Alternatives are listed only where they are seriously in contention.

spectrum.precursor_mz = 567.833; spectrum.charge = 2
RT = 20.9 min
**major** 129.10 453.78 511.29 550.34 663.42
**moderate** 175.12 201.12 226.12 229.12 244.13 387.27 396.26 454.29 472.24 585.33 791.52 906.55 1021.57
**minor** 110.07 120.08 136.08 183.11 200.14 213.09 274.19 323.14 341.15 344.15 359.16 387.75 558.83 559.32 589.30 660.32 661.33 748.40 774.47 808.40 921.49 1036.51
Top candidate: LDDKLYLVR
Reliability: 99%
Modifications: none
Theoretical neutral mass: 1133.6445 Da
Bond coverage: 8 of 8
Precursor neutral mass: 1133.651 Da
Interpreted peaks: 136.08 (immonium Y), 175.12 (y1), 201.12 (a2), 229.12 (b2), 244.13 (int DK), 274.19 (y2), 344.15 (b3), 359.16 (int DDK), 387.27 (y3), 387.75 (y6-NH3 2+), 396.26 (y6 2+), 453.78 (y7 2+), 472.24 (b4), 511.29 (y8 2+), 550.34 (y4), 558.83 (parent-H2O 2+), 559.32 (parent-NH3 2+), 585.33 (b5), 663.42 (y5), 791.52 (y6), 906.55 (y7), 1021.57 (y8)

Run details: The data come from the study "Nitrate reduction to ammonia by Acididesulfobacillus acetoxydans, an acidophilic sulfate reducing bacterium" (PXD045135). Sample from Acididesulfobacillus acetoxydans. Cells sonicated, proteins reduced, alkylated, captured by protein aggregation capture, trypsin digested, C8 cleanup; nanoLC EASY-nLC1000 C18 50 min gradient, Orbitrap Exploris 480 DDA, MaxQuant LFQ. Recorded for this sample: strain: DSM 29876; material: cells; medium: anoxic basal medium with glycerol and yeast extract; time: mid-exponential phase; treatment: nitrate as electron acceptor (20 mM nitrate). The peptides come from proteins digested with trypsin. How were the spectra acquired? On Orbitrap Exploris 480, using HCD.